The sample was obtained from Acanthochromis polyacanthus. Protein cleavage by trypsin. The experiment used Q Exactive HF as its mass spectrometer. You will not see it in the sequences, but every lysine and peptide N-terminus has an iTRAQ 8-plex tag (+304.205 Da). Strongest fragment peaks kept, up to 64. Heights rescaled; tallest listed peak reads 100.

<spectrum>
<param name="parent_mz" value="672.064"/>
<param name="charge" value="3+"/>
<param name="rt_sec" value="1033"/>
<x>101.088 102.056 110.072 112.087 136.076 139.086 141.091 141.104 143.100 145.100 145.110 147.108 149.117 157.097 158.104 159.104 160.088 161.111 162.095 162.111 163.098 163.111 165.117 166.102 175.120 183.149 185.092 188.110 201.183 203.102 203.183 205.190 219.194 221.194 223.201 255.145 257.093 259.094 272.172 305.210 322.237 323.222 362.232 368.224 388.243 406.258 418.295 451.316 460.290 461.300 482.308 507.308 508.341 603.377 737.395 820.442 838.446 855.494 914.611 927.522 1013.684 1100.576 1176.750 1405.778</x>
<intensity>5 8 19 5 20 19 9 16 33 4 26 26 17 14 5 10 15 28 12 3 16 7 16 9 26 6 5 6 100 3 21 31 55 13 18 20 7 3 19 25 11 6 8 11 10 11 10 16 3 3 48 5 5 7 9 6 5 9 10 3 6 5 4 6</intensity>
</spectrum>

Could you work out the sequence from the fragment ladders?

For the precursor at m/z 672.064 in charge state 3+, the neutral mass is 2013.170 Da.

y-ion ladder, read starting at the C-terminus, from H2O plus a proton (19.018):
y1 175.120: +156.102 = R
y2 272.172: +97.052 = P
y4 482.308: +210.136 = maybe L/I + P; order not shown
y5 914.611: +432.303 = K(+304.21)
y6 1013.684: +99.073 = V
y7 1176.750: +163.066 = Y
Gap from the last y ion to MH+: 837.43 = a gap (residues unknown)

Beginning at a proton (1.007), read the b ions from the N-terminus:
b1 406.258: +405.251 = T with the terminal +304.21
b2 507.308: +101.050 = T
b4 737.395: +230.087 = maybe E + T; order not shown
b5 838.446: +101.051 = T
b7 1100.576: +262.130 = maybe V + Y; order not shown

These steps get as far as TT[gap 230.087]TYVK[gap 210.136]PR, leaving the gaps open.

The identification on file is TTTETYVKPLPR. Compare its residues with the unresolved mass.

- TE: calculated 230.090, observed 230.087
- PL: calculated 210.137, observed 210.136
Peptide mass: 2013.172 Da (calculated).

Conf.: very high
Explained peaks: {"y1": 175.12, "y2": 272.17, "y4": 482.31, "y5": 914.61, "y6": 1013.68, "y7": 1176.75, "b1": 406.26, "b2": 507.31, "b4": 737.40, "b5": 838.45, "b7": 1100.58, "y2-NH3": 255.15, "y3-NH3": 368.22, "b5-H2O": 820.44, "immonium E": 102.06, "immonium R-NH3": 112.09, "immonium Y": 136.08, "intact tag": 305.21}